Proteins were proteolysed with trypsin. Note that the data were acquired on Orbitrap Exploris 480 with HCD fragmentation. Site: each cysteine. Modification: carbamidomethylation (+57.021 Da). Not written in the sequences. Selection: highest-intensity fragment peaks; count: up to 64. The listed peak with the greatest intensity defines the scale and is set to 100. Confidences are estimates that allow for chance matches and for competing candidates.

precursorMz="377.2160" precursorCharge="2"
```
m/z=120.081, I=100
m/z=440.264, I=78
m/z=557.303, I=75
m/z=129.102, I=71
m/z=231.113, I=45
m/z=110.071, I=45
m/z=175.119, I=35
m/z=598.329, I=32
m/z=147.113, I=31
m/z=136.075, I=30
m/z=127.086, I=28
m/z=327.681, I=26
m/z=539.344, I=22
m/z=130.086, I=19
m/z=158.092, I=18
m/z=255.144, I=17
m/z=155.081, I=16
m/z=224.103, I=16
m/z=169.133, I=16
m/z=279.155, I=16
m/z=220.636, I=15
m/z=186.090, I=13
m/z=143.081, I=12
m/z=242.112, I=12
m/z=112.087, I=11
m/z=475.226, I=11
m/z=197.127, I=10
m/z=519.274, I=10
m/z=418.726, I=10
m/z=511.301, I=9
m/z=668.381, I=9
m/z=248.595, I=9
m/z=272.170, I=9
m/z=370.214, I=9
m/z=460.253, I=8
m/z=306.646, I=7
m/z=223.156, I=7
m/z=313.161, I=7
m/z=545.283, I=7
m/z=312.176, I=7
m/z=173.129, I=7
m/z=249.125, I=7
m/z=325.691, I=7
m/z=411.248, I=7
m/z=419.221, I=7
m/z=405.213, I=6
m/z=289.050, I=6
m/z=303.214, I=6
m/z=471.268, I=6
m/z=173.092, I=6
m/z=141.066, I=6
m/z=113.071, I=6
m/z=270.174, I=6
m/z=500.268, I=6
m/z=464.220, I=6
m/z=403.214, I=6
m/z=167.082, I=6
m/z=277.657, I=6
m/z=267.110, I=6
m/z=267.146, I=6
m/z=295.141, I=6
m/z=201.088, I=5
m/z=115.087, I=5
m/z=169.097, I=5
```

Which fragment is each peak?
175.119 [y1]; 272.170 [y2]; 460.253 [y4]; 557.303 [y5]; 279.155 [y5^2+]; 327.681 [y6^2+]; 197.127 [b2]; 158.092 [y1-17]; 255.144 [y2-17]; 169.133 [a2]; 112.087 [imm(R-17)]

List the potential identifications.
VPPSTPR - 0.95

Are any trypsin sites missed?
No missed sites.

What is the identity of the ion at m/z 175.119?
The signal at m/z 175.119 is annotated y1: the last residue (R), charge 1+.

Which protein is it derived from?
GPI-anchor transamidase (Pigk, Q9CXY9), residues 139 to 145.

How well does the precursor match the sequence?
That is an error of -0.8 ppm, since the calculated m/z is 377.2163.